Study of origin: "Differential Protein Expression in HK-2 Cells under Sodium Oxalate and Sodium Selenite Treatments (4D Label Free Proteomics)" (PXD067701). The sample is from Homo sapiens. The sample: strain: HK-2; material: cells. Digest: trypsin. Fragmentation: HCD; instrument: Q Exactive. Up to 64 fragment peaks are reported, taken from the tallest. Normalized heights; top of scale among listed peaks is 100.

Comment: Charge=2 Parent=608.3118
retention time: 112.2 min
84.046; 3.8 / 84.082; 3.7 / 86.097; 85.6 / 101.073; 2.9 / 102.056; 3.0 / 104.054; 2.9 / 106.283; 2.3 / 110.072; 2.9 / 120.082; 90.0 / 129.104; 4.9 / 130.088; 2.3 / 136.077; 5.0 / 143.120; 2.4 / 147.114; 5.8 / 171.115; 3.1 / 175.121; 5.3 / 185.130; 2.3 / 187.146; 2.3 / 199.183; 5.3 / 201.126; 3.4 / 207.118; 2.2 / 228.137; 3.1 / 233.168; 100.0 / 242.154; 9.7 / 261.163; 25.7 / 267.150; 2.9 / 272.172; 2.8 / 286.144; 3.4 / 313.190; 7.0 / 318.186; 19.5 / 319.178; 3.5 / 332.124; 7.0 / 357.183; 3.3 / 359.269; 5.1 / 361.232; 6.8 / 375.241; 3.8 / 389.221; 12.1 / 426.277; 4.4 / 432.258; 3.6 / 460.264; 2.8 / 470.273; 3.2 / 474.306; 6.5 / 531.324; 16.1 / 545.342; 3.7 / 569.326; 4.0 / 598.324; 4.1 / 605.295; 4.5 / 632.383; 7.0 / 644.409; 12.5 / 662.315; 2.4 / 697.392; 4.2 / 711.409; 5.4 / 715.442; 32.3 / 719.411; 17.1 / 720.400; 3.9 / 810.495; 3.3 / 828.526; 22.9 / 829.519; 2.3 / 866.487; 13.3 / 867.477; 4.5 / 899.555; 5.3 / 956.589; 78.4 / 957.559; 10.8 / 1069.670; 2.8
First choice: DSFFSSLLSGR
ID confidence: probable, 85%
Formula: C54H82N14O18 | Precursor error: +13.1 ppm | Bonds covered: 7 of 10 | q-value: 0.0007 | Cleavage: one end was not made by the enzyme
Annotation: 86.10 (imm L/I); 120.08 (imm F); 175.12 (y1); 319.18 (y3); 332.12 (b3-H2O); 432.26 (y4); 545.34 (y5); 632.38 (y6); 719.41 (y7); 866.49 (y8)